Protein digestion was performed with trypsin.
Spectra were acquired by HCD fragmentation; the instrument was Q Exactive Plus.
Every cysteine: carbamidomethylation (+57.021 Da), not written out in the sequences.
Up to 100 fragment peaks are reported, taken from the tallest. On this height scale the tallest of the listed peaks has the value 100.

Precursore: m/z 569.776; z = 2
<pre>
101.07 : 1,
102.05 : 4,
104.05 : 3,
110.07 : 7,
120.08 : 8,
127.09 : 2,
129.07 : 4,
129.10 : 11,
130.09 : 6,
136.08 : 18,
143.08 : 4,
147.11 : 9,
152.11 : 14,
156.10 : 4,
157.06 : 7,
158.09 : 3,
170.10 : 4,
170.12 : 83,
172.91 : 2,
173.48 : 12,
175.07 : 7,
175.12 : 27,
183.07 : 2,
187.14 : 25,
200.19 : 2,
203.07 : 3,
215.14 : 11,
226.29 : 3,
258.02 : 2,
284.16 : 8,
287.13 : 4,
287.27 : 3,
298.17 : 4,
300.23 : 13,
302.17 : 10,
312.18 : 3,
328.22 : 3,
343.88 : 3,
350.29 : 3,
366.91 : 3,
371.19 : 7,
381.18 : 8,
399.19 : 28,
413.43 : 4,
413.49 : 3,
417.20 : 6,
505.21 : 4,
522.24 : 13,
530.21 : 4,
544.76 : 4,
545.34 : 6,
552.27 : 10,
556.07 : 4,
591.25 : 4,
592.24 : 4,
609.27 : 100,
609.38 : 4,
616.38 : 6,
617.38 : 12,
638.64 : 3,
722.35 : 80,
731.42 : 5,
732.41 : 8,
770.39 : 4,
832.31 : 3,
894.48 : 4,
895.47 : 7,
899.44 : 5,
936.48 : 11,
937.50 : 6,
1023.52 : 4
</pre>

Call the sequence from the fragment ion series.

The precursor sits at m/z 569.776 with charge 2+, so the neutral mass is 1137.537 Da.

y-ion ladder, read starting at the C-terminus, from H2O plus a proton (19.018):
y1 175.12: +156.10 = R
y ion 522.24: +347.12 = residues left unassigned
y ion 609.27: +87.03 = S
y ion 722.35: +113.08 = L/I
y ion 936.48: +214.13 = a gap consistent with L/I + T
y ion 1023.52: +87.04 = S
MH+ exceeds the last y ion by 115.02, corresponding to D

In the b series, reading runs from the N-terminus and begins at a proton (1.007):
b2 203.07: +202.06 = a gap consistent with A + M, or D + S
b ion 417.20: +214.13 = a gap consistent with L/I + T

Together the steps give DS<gap 214.13>LS<gap 347.12>R, with each open stretch written as its mass. Read L as L or I.

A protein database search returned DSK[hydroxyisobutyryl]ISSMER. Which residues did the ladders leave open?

214.13 = K[hydroxyisobutyryl] (calculated 214.132)
347.12 = SME (calculated 347.115)
Peptide mass: 1137.534 Da (calculated).

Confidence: fairly high
Marked peaks: 102.05 [imm E], 104.05 [imm M], 158.09 [y1-NH3], 175.07 [a2], 175.12 [y1], 203.07 [b2], 284.16 [internal SK[hydroxyisobutyryl]-H2O], 287.13 [y2-NH3], 300.23 [internal K[hydroxyisobutyryl]I-CO], 302.17 [internal SK[hydroxyisobutyryl]], 328.22 [internal K[hydroxyisobutyryl]I], 399.19 [b3-H2O], 417.20 [b3], 505.21 [y4-NH3], 522.24 [y4], 591.25 [y5-H2O], 592.24 [y5-NH3], 609.27 [y5], 722.35 [y6], 936.48 [y7], 1023.52 [y8]